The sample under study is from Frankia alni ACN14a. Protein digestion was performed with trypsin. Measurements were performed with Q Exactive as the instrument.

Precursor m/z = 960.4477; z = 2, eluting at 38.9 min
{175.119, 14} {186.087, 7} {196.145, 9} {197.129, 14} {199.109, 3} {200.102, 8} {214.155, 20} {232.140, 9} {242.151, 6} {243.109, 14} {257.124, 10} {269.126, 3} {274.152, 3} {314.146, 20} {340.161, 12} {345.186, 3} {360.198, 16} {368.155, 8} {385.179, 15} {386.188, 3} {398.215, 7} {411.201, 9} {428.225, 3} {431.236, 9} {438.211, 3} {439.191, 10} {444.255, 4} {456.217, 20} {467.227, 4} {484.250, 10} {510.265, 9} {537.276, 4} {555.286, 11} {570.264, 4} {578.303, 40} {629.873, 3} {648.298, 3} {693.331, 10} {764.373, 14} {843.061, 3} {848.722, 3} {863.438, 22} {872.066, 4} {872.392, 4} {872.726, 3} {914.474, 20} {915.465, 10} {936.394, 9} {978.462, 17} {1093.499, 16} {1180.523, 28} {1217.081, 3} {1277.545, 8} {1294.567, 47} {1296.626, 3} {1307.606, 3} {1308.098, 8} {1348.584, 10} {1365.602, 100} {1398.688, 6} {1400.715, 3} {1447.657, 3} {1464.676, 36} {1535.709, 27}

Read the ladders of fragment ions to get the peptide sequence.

The uncharged mass of the precursor at m/z 960.4477 (2+) is 1918.881 Da.

y series read C-terminus first; origin at water plus a proton (19.018):
y1 175.119: +156.101 = R
y2 232.140: +57.021 = G
y ion 360.198: +128.058 = a gap that may be Q, or A + G (this step gives no order)
y ion 431.236: +71.038 = A
y ion 578.303: +147.067 = F
y ion 693.331: +115.028 = D
y ion 764.373: +71.042 = A
y ion 863.438: +99.065 = V
y ion 978.462: +115.024 = D
y ion 1093.499: +115.037 = D
y ion 1180.523: +87.024 = S
y ion 1294.567: +114.044 = N
y ion 1365.602: +71.035 = A
y ion 1464.676: +99.074 = V
y ion 1535.709: +71.033 = A
Remaining mass between the last y ion and MH+: 384.18 = an open gap

From the N-terminus, the b series, with one proton (1.007) as its origin:
b ion 200.102: +199.095 = a gap that may be A + Q (this step gives no order)
b ion 257.124: +57.022 = G
b ion 385.179: +128.055 = Q
b ion 456.217: +71.038 = A
b ion 555.286: +99.069 = V

Together the steps give (199.095 Da)GQAVANSDDVADFA(128.058 Da)GR, with each open stretch written as its mass.

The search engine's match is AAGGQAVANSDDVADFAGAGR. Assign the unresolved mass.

AAG weighs 199.096, for the gap of 199.095.
GA weighs 128.059, for the gap of 128.058.
The whole peptide comes to 1918.877 Da, against 1918.881 measured.

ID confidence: 99%
Labelled peaks: y_1 175.119, int. GQ 186.087, b_3 200.102, y_2 232.140, int. AVA 242.151, int. GGQ 243.109, b_4 257.124, int. AGGQ 314.146, y_4 360.198, b_5-NH3 368.155, b_5 385.179, a_6 428.225, y_5 431.236, b_6-H2O 438.211, b_6-NH3 439.191, b_6 456.217, b_7-H2O 537.276, b_7 555.286, y_6 578.303, y_7 693.331, y_8 764.373, y_9 863.438, y_10 978.462, y_11 1093.499, y_12 1180.523, y_13-NH3 1277.545, y_13 1294.567, y_14-NH3 1348.584, y_14 1365.602, y_15-NH3 1447.657, y_15 1464.676, y_16 1535.709